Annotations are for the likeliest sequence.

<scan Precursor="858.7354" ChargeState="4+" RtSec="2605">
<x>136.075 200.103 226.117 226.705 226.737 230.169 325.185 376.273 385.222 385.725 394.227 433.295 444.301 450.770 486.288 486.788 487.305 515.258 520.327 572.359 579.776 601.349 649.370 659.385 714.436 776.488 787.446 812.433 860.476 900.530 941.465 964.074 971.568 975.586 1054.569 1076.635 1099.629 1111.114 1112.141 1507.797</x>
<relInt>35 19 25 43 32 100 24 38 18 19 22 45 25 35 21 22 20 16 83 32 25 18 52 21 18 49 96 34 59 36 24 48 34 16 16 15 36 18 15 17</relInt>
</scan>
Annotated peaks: y1 = 376.27, y2 = 433.30, y3 = 520.33, y4 = 649.37, y4^2 = 325.19, y5 = 812.43, y6 = 941.47, b2 = 444.30, b3 = 572.36, b4 = 659.39, b5 = 787.45, b6 = 900.53, b7 = 971.57, b8 = 1099.63, AQ internal = 200.10, PQ internal = 226.12, EK(+229.16) internal = 487.31, NEK(+229.16) internal = 601.35, INEK(+229.16) internal = 714.44, imm. Y = 136.08, tag ion = 230.17
First choice: (+229.16)-LTQSQLAQIINEK(+229.16)PQVIQEYESGK(+229.16) - high, 99%
Chemical formula: C144[13C]12H258N35[15N]3O47
Calculated monoisotopic mass: 3430.9280 Da
Mass error: -4.5 ppm
Explained intensity: 62%
Cleavages seen: 13 of 23
From protein: Multiprotein-bridging factor 1a (MBF1A, Q9SJI8)
Precursor neutral mass: 3430.912 Da

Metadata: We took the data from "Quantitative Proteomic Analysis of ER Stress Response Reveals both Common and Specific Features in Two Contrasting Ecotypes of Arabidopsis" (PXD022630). The sample was taken from Arabidopsis thaliana. Recorded for this sample: material: whole seedlings. Peptides were generated by digestion with trypsin. Instrument: Q Exactive, HCD.